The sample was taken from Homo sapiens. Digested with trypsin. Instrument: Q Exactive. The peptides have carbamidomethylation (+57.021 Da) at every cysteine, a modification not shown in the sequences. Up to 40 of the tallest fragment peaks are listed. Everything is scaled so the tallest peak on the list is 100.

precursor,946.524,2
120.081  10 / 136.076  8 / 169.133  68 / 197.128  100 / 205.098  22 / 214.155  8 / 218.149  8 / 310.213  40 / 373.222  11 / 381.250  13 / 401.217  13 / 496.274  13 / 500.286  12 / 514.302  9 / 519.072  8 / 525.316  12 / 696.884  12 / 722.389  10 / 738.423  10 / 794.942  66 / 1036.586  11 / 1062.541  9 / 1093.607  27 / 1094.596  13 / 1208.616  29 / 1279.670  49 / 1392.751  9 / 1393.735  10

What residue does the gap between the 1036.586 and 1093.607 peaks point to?
Gap: 57.021 | Match: glycine (G) | Residue mass: 57.021

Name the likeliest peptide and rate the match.
FGVPVIADGGIQNVGHIAK (firm, 99%)

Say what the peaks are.
218.149,y2
525.316,y5
738.423,y7
1036.586,y10
1093.607,y11
1279.670,y13
1392.751,y14
696.884,y14^2+
794.942,y16^2+
205.098,b2
401.217,b4
500.286,b5
373.222,a4
169.133,int VP-CO
197.128,int VP
310.213,int PVI
381.250,int PVIA
496.274,int PVIAD
120.081,Imm-F

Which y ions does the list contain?
y2, y5, y7, y10, y11, y13, y14 and y16.

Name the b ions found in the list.
b2, b4 and b5.